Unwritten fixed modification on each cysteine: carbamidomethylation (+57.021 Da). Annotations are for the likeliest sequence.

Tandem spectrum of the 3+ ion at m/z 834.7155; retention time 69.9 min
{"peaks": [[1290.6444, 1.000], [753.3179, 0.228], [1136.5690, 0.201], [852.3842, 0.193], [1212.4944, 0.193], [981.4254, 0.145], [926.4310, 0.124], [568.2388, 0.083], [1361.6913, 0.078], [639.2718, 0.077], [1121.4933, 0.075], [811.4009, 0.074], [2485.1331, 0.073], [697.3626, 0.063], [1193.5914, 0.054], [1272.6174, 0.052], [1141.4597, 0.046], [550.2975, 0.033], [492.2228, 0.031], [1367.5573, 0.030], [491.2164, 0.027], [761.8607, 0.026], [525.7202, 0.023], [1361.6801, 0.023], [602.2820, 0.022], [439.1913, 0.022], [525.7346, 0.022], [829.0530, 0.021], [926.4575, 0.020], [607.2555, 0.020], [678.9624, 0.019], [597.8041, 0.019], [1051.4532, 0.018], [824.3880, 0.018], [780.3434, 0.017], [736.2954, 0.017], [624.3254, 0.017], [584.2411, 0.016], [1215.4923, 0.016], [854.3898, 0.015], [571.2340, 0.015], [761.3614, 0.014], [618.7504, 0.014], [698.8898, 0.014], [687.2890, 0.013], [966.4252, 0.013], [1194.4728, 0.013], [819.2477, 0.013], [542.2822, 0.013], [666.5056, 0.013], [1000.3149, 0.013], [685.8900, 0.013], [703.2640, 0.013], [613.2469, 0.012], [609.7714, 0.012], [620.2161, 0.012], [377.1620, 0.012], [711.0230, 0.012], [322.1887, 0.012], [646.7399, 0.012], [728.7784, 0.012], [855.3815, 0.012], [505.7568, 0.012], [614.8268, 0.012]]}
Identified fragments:
ion	m/z
y2	322.1887
b7^2+	377.1620
b4	439.1913
b9^2+	491.2164
y4	550.2975
b5	568.2388
b10^2+	571.2340
b6	639.2718
y5	697.3626
b7-NH3	736.2954
b7	753.3179
y13^2+	761.3614
y13^2+ isotope	761.8607
b15-NH3^2+	780.3434
y6	811.4009
a8	824.3880
b8	852.3842
y7	926.4310
b9	981.4254
y9	1136.5690
b10	1141.4597
y10	1193.5914
b11-H2O	1194.4728
b11	1212.4944
y11-H2O	1272.6174
y11	1290.6444
y12	1361.6801
What it could be:
1) HETAEANVECAPGPLDNFEVFR, 99%
Modifications: only the fixed ones
Calculated monoisotopic mass: 2501.1281 Da
Precursor error: -1.4 ppm
Backbone bonds with an ion: 15 of 21
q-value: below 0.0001
Neutral mass: 2501.125 Da
Stretches of unproven order: H1-A4, P14-L15, E19-V20, F21-R22

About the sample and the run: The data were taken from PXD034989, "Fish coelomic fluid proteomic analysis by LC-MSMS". The proteins underwent trypsin digestion. The mass spectrometer was timsTOF Pro.